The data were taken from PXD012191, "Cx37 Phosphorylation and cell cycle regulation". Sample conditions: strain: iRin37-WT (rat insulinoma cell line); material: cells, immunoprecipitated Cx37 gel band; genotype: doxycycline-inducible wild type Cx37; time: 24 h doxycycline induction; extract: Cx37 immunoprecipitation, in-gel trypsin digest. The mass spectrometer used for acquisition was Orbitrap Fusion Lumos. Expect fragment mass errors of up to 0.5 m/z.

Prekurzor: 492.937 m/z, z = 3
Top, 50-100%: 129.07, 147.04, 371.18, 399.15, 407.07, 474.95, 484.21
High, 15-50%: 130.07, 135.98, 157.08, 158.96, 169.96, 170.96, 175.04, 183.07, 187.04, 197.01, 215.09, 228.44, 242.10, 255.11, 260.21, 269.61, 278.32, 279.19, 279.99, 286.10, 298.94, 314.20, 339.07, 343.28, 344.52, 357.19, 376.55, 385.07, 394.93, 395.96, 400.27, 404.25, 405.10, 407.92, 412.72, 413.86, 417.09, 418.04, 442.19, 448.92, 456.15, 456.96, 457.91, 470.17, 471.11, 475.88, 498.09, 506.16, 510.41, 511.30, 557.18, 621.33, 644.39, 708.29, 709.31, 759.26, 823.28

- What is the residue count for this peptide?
  Length: 13 residues.

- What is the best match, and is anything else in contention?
  - LKEIVADSDVM[Oxidation]LK (very strong)

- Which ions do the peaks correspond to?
  129.07 → y1-H2O
147.04 → y1
242.10 → b2
260.21 → y2
371.18 → b3
385.07 → b7++
407.07 → y3
484.21 → b4
506.16 → y4
621.33 → y5
708.29 → y6
823.28 → y7

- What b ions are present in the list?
  b2, b3, b4 and b7.